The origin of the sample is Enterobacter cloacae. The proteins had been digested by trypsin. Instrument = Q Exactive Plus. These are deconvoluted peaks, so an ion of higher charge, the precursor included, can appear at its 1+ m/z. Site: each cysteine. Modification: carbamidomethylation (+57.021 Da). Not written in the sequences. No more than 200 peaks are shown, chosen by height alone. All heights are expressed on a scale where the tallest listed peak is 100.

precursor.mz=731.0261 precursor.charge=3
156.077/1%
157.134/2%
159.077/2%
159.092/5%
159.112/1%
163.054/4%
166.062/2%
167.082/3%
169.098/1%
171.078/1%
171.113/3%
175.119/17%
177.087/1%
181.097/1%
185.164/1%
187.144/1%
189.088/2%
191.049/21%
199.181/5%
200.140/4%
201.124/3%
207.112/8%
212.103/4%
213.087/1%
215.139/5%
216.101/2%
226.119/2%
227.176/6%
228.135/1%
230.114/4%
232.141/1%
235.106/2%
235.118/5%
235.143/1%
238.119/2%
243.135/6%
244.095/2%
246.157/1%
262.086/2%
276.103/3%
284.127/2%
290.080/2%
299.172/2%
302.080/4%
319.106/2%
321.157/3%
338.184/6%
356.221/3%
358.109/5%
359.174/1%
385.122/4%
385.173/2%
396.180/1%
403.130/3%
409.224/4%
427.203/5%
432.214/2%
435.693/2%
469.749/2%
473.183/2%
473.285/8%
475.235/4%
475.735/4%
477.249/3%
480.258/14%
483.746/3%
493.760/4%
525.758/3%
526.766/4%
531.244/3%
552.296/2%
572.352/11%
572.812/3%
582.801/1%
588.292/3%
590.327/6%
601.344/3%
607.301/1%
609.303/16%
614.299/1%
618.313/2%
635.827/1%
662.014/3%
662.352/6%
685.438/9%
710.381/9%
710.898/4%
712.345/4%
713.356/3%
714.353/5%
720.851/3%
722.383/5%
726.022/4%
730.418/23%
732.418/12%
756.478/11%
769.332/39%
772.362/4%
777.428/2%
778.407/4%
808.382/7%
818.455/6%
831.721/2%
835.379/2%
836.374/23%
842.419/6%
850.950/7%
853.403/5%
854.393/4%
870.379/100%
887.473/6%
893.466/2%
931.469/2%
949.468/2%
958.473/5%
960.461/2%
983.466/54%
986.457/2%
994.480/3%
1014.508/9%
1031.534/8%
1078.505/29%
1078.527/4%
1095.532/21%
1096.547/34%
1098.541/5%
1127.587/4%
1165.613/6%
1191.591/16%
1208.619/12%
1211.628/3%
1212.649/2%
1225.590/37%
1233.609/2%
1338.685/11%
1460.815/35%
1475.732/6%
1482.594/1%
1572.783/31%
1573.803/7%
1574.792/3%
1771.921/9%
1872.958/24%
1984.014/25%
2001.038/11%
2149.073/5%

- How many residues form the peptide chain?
  It has 18 residues.

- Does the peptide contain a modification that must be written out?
  Yes, carbamylation on the N-terminus and oxidation on M1.

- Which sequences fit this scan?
  [Carbamyl]-M[Oxidation]QTAKPHLELLTCEAAYR
Reliability: 0.90

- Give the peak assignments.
  163.054 -> a(1), 175.119 -> y(1), 187.144 -> int. LT-28, 191.049 -> b(1), 199.181 -> int. LL-28, 200.140 -> int. AK, 207.112 -> int. AY-28, 212.103 -> int. QT-18, 215.139 -> int. LT, 227.176 -> int. LL, 230.114 -> int. QT, 235.106 -> int. AY, 235.118 -> int. PH, 243.135 -> int. LE, 262.086 -> int. TC, 290.080 -> int. CE, 302.080 -> b(2)-17, 319.106 -> b(2), 321.157 -> y(2)-17, 338.184 -> y(2), 356.221 -> int. LEL, 385.173 -> y(6)^2+, 403.130 -> b(3)-17, 409.224 -> y(3), 427.203 -> b(7)^2+, 435.693 -> y(7)^2+, 473.183 -> b(4)-18, 475.235 -> b(8)-17^2+, 475.735 -> b(8)-17^2+ isotope, 477.249 -> int. PHLE, 480.258 -> y(4), 483.746 -> b(8)^2+, 609.303 -> y(5), 769.332 -> y(6), 835.379 -> b(7)-18, 836.374 -> b(7)-17, 842.419 -> y(14)-17^2+, 850.950 -> y(14)^2+, 853.403 -> b(7), 870.379 -> y(7), 949.468 -> b(8)-17, 983.466 -> y(8), 1031.534 -> b(9)-64, 1078.505 -> b(9)-17, 1078.527 -> y(9)-18, 1095.532 -> b(9), 1096.547 -> y(9), 1191.591 -> b(10)-17, 1208.619 -> b(10), 1225.590 -> y(10), 1338.685 -> y(11), 1475.732 -> y(12), 1572.783 -> y(13), 1771.921 -> y(15), 1872.958 -> y(16), 1984.014 -> y(17)-17, 2001.038 -> y(17)